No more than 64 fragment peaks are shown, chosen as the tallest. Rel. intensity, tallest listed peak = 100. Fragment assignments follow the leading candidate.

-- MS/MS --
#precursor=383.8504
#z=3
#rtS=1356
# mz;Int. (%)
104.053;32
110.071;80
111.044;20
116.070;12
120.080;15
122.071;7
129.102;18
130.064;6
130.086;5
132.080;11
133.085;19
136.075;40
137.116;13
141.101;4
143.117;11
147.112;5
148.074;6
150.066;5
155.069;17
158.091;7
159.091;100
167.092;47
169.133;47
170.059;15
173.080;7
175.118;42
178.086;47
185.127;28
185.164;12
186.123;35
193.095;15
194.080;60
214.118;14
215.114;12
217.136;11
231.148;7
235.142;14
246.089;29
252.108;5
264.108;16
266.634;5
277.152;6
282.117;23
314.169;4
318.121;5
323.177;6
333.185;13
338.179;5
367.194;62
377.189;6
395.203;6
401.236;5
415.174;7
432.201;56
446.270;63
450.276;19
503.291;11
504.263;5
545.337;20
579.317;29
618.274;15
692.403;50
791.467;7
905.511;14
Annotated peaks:
| m/z | ion |
|---|---|
| 175.118 | y(1) |
| 432.201 | y(3) |
| 618.274 | y(4) |
| 282.117 | b(2) |
| 395.203 | b(3) |
| 266.634 | b(4)²⁺ |
| 158.091 | y(1)-NH3 |
| 318.121 | y(2)-NH3 |
| 415.174 | y(3)-NH3 |
| 264.108 | b(2)-H2O |
| 377.189 | b(3)-H2O |
| 167.092 | a(1) |
| 338.179 | internal-SIH |
| 110.071 | imm H |
| 159.091 | imm W |
Putative peptide: H[Carbamidomethyl]SIHWPC[Carbamidomethyl]R
ID confidence: 0.60
Also possible: [Carbamidomethyl]-HSIHWPC[Carbamidomethyl]R 0.10
The doubt is over which residue is modified.
Observed mass: 1148.529 Da

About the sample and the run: Source species: Homo sapiens. Sample details: strain: HEK293T; material: nuclear extract pull-down; extract: mononucleosome pull-down, in-gel digest; bait: H2AK119ub1 mononucleosome and unmodified H2A mononucleosome mixed. Proteins were digested with trypsin. Peptides were fragmented with HCD and the spectra were recorded on Q Exactive.